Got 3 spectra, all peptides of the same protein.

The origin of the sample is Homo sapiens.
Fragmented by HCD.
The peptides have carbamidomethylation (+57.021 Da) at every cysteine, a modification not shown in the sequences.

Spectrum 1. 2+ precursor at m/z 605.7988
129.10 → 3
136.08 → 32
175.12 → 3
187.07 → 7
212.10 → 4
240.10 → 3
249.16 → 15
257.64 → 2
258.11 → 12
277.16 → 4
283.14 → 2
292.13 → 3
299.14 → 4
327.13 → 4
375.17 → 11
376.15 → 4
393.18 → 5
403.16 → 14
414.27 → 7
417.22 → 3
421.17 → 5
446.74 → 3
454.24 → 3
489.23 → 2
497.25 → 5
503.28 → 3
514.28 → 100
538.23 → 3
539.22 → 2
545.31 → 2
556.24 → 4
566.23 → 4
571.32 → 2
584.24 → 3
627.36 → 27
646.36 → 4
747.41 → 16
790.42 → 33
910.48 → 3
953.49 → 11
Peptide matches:
- Q[Deamidated]GAYYIPGQGR, probability 99%
Fragment annotation:
136.08: immonium Y
175.12: y1
187.07: b2
240.10: b3-H2O
249.16: internal YI-CO
257.64: y5(2+)
258.11: b3
277.16: internal YI
283.14: internal PGQ
292.13: internal GAY
299.14: internal YY-CO
327.13: internal YY
393.18: a4
403.16: b4-H2O
417.22: y4
421.17: b4
497.25: y5-NH3
514.28: y5
556.24: a5
566.23: b5-H2O
584.24: b5
627.36: y6
790.42: y7
953.49: y8

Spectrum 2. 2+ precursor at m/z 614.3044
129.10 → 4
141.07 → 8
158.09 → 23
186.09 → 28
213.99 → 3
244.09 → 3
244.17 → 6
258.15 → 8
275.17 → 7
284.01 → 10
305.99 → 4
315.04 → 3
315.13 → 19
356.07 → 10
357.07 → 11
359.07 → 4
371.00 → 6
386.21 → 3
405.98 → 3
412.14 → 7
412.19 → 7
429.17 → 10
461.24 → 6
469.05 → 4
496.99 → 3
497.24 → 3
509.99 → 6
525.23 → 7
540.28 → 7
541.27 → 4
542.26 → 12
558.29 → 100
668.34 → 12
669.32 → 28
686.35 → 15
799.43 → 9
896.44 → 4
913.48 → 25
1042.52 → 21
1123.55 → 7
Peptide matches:
- NAENIQPGEQK, probability 99%
Fragment annotation:
129.10: y1-H2O
158.09: a2
186.09: b2
244.09: internal EN
258.15: y2-NH3
275.17: y2
315.13: b3
386.21: y3-H2O
412.14: b4-NH3
429.17: b4
461.24: y4
525.23: b5-NH3
540.28: y5-H2O
541.27: y5-NH3
542.26: b5
558.29: y5
668.34: y6-H2O
669.32: y6-NH3
686.35: y6
799.43: y7
913.48: y8
1042.52: y9

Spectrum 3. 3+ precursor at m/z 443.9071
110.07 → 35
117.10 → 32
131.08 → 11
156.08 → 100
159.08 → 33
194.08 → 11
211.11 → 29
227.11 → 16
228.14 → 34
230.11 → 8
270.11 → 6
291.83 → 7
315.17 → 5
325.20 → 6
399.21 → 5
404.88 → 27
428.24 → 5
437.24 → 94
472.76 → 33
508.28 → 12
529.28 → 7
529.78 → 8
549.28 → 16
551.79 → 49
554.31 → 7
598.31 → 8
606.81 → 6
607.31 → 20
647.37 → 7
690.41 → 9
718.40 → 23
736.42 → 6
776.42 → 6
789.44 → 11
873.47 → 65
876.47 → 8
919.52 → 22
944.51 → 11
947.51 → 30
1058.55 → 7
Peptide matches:
- VQSAAPARPGPAAH, probability 99%
Fragment annotation:
110.07: immonium H
131.08: internal SA-CO
156.08: y1
159.08: internal SA
211.11: b2-NH3
227.11: y2
228.14: b2
230.11: internal SAA
315.17: b3
325.20: internal PAR
437.24: y9(2+)
472.76: y10(2+)
508.28: y11(2+)
549.28: y6
551.79: y12(2+)
606.81: y13-H2O(2+)
776.42: y8
873.47: y9
944.51: y10

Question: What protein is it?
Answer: Eukaryotic translation initiation factor 4 gamma 1 (EIF4G1, Q04637).